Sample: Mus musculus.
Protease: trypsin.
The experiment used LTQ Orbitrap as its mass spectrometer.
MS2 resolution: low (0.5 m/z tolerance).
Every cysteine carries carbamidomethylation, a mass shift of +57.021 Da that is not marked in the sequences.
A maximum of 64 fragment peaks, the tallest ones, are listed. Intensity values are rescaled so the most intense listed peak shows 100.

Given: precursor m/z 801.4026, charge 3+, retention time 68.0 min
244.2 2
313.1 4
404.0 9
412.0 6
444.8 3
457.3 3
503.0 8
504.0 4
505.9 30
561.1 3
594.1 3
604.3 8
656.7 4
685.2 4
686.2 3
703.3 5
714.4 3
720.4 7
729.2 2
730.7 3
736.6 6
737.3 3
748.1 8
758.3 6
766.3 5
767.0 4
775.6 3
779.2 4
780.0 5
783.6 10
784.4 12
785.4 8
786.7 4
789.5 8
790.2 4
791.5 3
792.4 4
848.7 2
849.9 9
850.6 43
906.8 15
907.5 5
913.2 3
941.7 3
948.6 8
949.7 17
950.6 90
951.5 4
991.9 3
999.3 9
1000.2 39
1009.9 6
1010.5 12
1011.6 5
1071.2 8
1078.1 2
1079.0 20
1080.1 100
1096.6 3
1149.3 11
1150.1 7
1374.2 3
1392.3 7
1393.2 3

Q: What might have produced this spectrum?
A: {"NECVSLINCSSQPPLVSHGIGK[+6.0201]": "99%"}

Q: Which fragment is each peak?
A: 1080.1 (y20^2+) | 950.6 (y18^2+) | 850.6 (y16^2+ or b15^2+) | 1000.2 (y19^2+) | 505.9 (y10^2+) | 906.8 (y17^2+) | 1010.5 (y10) | 404.0 (b3) | 503.0 (b4) | 604.3 (y6) | 1011.6 (y10 isotope) | 656.7 (y13^2+) | 504.0 (b4 isotope) | 457.3 (y9^2+) | 244.2 (b2)